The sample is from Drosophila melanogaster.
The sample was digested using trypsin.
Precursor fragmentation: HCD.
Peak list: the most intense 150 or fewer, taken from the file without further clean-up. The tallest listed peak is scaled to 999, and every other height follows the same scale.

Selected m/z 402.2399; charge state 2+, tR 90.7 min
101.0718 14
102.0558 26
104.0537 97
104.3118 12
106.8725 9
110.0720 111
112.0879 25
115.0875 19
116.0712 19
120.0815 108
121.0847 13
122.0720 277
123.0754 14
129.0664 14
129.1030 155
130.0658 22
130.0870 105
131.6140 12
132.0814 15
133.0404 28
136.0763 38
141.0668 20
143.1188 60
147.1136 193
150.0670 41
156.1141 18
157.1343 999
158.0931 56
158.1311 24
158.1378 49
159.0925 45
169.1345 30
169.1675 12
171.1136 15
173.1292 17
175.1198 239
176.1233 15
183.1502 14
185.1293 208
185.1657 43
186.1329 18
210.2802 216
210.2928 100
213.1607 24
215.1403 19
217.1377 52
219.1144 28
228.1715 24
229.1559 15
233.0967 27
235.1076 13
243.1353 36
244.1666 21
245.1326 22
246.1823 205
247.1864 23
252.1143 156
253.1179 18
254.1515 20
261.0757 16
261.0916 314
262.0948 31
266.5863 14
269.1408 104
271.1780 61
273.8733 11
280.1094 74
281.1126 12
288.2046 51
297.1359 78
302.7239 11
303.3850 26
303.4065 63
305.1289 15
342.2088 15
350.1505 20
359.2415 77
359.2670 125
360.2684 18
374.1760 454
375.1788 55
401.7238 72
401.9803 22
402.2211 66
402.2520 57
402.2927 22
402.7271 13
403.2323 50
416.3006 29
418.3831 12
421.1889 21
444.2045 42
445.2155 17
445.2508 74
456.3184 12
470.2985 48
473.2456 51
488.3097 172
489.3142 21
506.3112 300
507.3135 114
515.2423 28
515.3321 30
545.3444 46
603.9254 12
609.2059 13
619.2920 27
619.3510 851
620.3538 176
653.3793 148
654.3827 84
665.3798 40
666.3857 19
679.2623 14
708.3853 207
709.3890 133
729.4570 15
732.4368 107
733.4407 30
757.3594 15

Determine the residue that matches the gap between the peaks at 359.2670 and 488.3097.
The difference is 129.0427, which corresponds to glutamate (E), residue mass 129.0426.

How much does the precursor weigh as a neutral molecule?
It comes to 802.465 Da, via (m/z − 1.00728) × 2.

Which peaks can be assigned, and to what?
102.06 [Imm-E]; 104.05 [Imm-M]; 129.10 [y1-H2O]; 130.09 [y1-NH3]; 147.11 [y1]; 157.13 [a2]; 158.14 [a2 isotope]; 185.13 [b2]; 186.13 [b2 isotope]; 228.17 [y2-H2O]; 229.16 [y2-NH3]; 246.18 [y2]; 247.19 [y2 isotope]; 359.27 [y3]; 360.27 [y3 isotope]; 374.18 [internal-LME]; 375.18 [internal-LME isotope]; 445.22 [b4]; 470.30 [y4-H2O]; 473.25 [internal-MELV]; 488.31 [y4]; 489.31 [y4 isotope]; 619.35 [y5]; 620.35 [y5 isotope]; 732.44 [y6]; 733.44 [y6 isotope]

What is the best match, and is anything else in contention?
ALMELVK [99%]

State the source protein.
Delta-1-pyrroline-5-carboxylate synthase (P5CS, Q9VNW6), residues 501 to 507.

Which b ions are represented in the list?
b2 and b4.

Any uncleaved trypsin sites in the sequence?
None were missed.

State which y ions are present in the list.
y1, y2, y3, y4, y5 and y6.